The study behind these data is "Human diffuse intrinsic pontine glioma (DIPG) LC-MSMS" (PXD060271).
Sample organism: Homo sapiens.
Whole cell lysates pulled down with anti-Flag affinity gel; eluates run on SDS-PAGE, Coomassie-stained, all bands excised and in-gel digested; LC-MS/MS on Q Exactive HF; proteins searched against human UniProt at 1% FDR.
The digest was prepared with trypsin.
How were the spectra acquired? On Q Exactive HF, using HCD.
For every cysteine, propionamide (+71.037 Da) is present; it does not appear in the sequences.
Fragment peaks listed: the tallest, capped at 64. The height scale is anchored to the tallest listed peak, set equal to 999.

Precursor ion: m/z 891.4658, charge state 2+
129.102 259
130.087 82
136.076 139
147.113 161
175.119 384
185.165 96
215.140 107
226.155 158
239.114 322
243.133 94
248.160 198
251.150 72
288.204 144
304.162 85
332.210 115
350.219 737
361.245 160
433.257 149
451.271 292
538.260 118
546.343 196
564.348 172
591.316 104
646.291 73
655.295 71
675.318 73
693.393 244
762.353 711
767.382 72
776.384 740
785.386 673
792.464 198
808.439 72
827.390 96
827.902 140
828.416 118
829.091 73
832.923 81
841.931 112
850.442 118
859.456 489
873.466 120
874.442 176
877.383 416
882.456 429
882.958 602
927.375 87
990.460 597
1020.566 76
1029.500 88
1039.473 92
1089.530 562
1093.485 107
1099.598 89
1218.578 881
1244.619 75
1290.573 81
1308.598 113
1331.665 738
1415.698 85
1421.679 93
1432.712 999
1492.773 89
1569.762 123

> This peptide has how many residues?
A total of 15 residues.

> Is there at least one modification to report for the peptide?
No, there is none to report.

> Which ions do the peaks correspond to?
{"y1": 175.119, "a2": 185.165, "internal-TL": 215.140, "internal-HT": 239.114, "internal-LE": 243.133, "internal-LH": 251.150, "y2": 304.162, "b3-H2O": 332.210, "b3": 350.219, "b4-H2O": 433.257, "b4": 451.271, "y4": 538.260, "b5-H2O": 546.343, "b5": 564.348, "y5": 675.318, "b6": 693.393, "y6": 762.353, "y13-H2O^2": 776.384, "y13^2": 785.386, "b7": 792.464, "y14-H2O^2": 832.923, "y14^2": 841.931, "y7": 877.383, "parent-H2O^2": 882.456, "parent-NH3^2": 882.958, "y8": 990.460, "b9": 1020.566, "y9": 1089.530, "y10": 1218.578, "y11": 1331.665, "y12-NH3": 1415.698, "y12": 1432.712, "y13": 1569.762}

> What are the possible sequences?
#1 VLHTLEVLDSHSFER (0.99)

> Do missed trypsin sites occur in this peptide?
No missed sites.

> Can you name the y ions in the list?
y1, y2, y4, y5, y6, y7, y8, y9, y10, y11, y12, y13 and y14.

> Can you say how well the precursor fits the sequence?
With a calculated m/z of 891.4627, the error comes to +3.5 ppm.